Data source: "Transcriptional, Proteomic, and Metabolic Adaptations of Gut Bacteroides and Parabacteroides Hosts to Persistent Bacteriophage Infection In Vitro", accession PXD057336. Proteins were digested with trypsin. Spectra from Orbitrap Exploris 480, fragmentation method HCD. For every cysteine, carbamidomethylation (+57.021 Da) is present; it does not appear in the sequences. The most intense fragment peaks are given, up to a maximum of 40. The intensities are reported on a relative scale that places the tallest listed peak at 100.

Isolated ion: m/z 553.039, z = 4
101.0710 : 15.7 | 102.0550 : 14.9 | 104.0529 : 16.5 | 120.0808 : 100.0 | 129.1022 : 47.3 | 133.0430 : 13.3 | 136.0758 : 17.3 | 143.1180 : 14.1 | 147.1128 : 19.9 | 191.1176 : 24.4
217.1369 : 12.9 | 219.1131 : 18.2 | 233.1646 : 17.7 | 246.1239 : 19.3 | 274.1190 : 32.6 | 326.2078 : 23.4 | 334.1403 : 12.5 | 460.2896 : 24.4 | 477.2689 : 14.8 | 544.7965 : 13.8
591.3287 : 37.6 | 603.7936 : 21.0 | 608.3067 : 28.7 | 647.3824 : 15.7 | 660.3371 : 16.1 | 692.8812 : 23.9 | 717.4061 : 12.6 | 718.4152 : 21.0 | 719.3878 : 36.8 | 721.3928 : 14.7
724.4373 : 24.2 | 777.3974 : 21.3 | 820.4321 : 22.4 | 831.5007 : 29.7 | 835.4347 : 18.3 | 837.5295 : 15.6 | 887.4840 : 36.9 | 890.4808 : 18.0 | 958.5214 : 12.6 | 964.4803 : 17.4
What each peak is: 101.07: Q immonium, 102.06: E immonium, 104.05: M immonium, 120.08: F immonium, 129.10: y1-H2O, 133.04: C(cam) immonium, 147.11: y1, 233.16: a2, 477.27: y4, 603.79: y10^2+, 608.31: y5, 660.34: y11^2+, 721.39: y6, 777.40: b6, 835.43: y7, 890.48: b7, 964.48: y8
Peptide: FLKEVCLLNQENIMDSKK
Certainty: 99%
Chemical formula: C96H161N25O30S2 | Calculated monoisotopic mass: 2208.1283 Da | Matched intensity: 45% | Protein match: Elongation factor Ts (tsf, A0A412XYZ8) | Residues: 287-304 | Taxon: Bacteroides intestinalis | Stretches of unproven order: F1-C6, N9-Q10, D15-K17